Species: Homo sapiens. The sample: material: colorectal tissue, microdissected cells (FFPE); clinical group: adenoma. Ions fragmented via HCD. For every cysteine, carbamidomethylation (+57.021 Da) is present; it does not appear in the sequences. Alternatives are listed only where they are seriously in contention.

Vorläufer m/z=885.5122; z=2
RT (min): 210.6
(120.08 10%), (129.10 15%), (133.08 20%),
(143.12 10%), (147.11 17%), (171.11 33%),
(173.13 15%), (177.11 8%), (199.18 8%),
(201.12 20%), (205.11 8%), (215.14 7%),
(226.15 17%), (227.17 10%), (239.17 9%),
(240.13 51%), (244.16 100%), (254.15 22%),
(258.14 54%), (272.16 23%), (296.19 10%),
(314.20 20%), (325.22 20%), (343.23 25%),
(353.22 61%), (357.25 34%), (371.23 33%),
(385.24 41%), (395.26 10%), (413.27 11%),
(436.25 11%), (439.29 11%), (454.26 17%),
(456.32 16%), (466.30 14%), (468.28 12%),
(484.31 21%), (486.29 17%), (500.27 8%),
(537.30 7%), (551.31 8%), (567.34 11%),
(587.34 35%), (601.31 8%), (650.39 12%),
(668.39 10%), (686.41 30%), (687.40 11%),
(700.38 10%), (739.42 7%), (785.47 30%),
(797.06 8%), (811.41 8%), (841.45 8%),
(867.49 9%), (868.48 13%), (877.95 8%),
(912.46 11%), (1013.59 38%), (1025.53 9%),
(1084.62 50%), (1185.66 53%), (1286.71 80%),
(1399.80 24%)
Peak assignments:
147.11  y1
244.16  y2
357.25  y3
486.29  y4
587.34  y5
785.47  y7
1013.59  y9
1185.66  y11
1286.71  y12
1399.80  y13
171.11  b2
258.14  b3
371.23  b4
484.31  b5
686.41  b7
1084.62  b11
129.10  y1-18
226.15  y2-18
468.28  y4-18
240.13  b3-18
353.22  b4-18
466.30  b5-18
567.34  b6-18
668.39  b7-18
739.42  b8-18
143.12  a2
343.23  a4
456.32  a5
173.13  SL-28 internal
199.18  LL-28 internal
201.12  SL internal
215.14  LT internal
227.17  LL internal
254.15  ASL-18 internal
272.16  ASL internal
296.19  SLL-18 internal
314.20  SLL internal
385.24  ASLL internal
Proposed peptide: VASLLTTAEVVVTEIPK
Match confidence: 99%
Calculated monoisotopic mass: 1769.0186 Da
Mass error: -5.0 ppm
Matched intensity: 80%
Bonds covered: 14 of 16
From protein: 60 kDa heat shock protein, mitochondrial (HSPD1, P10809)
Location: 535-551
Observed mass: 1769.010 Da
Stretches of unproven order: V1-A2, E9-V10